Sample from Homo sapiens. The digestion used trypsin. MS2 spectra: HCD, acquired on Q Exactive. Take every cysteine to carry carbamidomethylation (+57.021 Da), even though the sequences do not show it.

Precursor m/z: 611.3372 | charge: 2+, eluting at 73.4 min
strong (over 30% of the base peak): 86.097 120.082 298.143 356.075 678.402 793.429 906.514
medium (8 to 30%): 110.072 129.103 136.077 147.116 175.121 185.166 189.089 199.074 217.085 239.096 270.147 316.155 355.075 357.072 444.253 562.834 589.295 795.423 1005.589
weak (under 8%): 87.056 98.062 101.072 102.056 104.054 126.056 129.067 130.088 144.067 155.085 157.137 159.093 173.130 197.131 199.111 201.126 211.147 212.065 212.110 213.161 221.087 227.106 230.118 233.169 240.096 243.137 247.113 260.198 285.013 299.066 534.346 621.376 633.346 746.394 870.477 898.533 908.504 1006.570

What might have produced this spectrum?
DTVIDGSFIVR, 99%

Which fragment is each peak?
86.097  immonium L/I
120.082  immonium F
173.130  int(TV-CO)
175.121  y1
185.166  int(VI-CO)
189.089  a2
199.074  b2-H2O
201.126  int(TV)
213.161  int(VI)
217.085  b2
298.143  b3-H2O
316.155  b3
534.346  y4
621.376  y5
678.402  y6
793.429  y7
906.514  y8
1005.589  y9

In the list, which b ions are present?
b2 and b3.